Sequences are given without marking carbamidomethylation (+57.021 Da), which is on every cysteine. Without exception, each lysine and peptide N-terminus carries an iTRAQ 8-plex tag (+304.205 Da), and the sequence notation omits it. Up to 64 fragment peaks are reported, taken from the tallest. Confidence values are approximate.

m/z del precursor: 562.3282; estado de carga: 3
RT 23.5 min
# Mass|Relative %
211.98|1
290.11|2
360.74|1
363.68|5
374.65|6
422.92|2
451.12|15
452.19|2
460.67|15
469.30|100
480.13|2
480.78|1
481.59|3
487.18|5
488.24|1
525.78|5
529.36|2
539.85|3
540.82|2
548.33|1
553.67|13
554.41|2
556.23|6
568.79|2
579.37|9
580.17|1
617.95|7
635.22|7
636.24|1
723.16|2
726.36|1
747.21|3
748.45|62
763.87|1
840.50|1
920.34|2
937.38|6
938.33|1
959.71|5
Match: MAQIPNFQK
Conf.: 0.99
PTMs: only the fixed ones | Formula: C62[13C]14H125N19[15N]2O19S | Precursor error: +2.1 ppm | Intensity explained: 86% | Bonds covered: 5 of 8 | Observed mass: 1683.963 Da | Order taken from the database: M1-Q3, P5-N6
Fragment annotation: 469.30 y_5²⁺ | 748.45 b_4 | 460.67 y_5-NH3²⁺ or y_5-H2O²⁺ | 451.12 y_1 | 553.67 b_7²⁺ | 579.37 y_2 | 617.95 b_8²⁺ | 635.22 b_3 | 374.65 b_4²⁺ | 937.38 y_5 | 959.71 b_6 | 525.78 y_6²⁺ | 363.68 y_3²⁺ | 480.13 b_6²⁺ | 452.19 y_1 M+1 | 636.24 b_3 M+1 | 938.33 y_5 M+1 | 580.17 y_2 M+1

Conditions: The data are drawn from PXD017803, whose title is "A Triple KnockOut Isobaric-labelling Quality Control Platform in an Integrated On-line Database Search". Species sampled: Saccharomyces cerevisiae. Digested with trypsin. Fragmentation used: CID. Fragment m/z values are accurate only to about 0.5.